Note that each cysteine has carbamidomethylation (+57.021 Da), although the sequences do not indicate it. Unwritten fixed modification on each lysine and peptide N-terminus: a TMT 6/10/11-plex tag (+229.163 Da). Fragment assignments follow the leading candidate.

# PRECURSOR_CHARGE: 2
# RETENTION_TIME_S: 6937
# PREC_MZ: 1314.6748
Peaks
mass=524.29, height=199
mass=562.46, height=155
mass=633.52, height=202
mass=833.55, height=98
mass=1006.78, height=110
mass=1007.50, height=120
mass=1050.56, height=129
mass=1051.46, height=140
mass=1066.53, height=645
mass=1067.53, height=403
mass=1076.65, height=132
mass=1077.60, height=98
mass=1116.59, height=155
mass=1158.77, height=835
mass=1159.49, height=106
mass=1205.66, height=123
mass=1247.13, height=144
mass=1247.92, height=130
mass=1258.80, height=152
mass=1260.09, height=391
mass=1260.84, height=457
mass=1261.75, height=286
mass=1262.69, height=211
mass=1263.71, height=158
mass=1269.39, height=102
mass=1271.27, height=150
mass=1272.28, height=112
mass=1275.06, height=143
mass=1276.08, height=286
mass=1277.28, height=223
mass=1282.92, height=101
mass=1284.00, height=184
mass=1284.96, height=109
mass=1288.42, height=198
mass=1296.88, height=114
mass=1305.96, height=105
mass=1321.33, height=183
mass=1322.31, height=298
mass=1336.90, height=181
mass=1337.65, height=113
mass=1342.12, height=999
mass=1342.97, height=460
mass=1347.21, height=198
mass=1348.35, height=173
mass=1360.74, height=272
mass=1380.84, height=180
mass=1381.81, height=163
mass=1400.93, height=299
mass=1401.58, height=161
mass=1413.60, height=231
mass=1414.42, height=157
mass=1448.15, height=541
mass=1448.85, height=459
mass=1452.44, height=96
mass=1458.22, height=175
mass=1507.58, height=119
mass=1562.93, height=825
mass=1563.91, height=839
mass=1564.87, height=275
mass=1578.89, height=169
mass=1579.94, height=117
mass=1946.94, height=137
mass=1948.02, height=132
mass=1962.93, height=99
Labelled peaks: {"y2": 562.46, "y3": 633.52, "y5": 833.55, "b8": 1066.53, "b8 M+1": 1067.53, "y7": 1076.65, "y7 M+1": 1077.60, "y9": 1260.84, "y9 M+1": 1261.75, "precursor-H2O^2+": 1305.96, "y11-H2O": 1400.93, "y13": 1562.93, "y13 M+1": 1563.91, "y17": 1962.93}
Best candidate: YDSAP(+15.99)ATDGSGTALGWTVAWK
Posterior probability: 0.25
Next best: YDSAPATDGSGTALGW(+15.99)TVAWK, probability 0.05; none of these, probability 0.70
Too few site-determining ions to place the modification firmly.
Precursor neutral mass: 2627.335 Da

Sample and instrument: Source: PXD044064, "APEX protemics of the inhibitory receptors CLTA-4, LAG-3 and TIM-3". organism=Mus musculus. Sample conditions: strain: CL4 TCR transgenic BALB/c; material: CD8+ cytotoxic T cells; medium: IL-2 medium; extract: streptavidin pull-down of APEX2 biotinylated proteins. Protein cleavage by trypsin. The fragmentation method was CID, and the measurements were made on Orbitrap Fusion. Fragment tolerance: 0.5 m/z.